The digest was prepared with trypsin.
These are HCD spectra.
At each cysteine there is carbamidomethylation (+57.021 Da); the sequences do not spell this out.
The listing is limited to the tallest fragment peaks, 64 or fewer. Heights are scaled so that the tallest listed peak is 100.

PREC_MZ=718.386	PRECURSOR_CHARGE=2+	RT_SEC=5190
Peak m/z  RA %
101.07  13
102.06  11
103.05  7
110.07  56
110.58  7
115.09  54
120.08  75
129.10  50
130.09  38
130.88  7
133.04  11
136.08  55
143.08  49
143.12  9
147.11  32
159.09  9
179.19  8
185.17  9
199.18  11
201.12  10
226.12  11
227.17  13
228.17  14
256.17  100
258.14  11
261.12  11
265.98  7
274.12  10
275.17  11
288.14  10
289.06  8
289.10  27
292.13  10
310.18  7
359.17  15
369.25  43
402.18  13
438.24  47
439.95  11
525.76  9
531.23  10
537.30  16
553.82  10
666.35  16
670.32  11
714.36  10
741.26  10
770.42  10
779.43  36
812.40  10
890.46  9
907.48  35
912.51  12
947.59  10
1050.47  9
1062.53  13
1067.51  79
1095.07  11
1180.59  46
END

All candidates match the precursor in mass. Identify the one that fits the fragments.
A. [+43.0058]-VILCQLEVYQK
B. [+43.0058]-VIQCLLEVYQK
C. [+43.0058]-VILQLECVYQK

Result: A, [+43.0058]-VILCQLEVYQK. The counts of b and y ions that match are 13 for A, 10 for B and 9 for C.

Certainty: 99%
Assigned peaks:
- b_2, 256.17
- y_8, 1067.51
- imm(Y), 136.08
- a_1, 115.09
- y_1-H2O, 129.10
- b_1, 143.08
- y_3, 438.24
- y_9, 1180.59
- b_3, 369.25
- y_1-NH3, 130.09
- y_6, 779.43
- y_7, 907.48
- y_1, 147.11
- int. CQ, 289.10
- y_5, 666.35
- y_4, 537.30
- a_2, 228.17
- int. LCQ, 402.18
- int. IL, 227.17
- imm(Q), 101.07
- imm(C(cam)), 133.04
- y_2-NH3, 258.14
- int. IL-CO, 199.18
- y_2, 275.17
- imm(E), 102.06
- int. YQ, 292.13
- b_6, 770.42
- int. LC, 274.12
- y_8-NH3, 1050.47
- y_8-NH3(2+), 525.76
- y_7-NH3, 890.46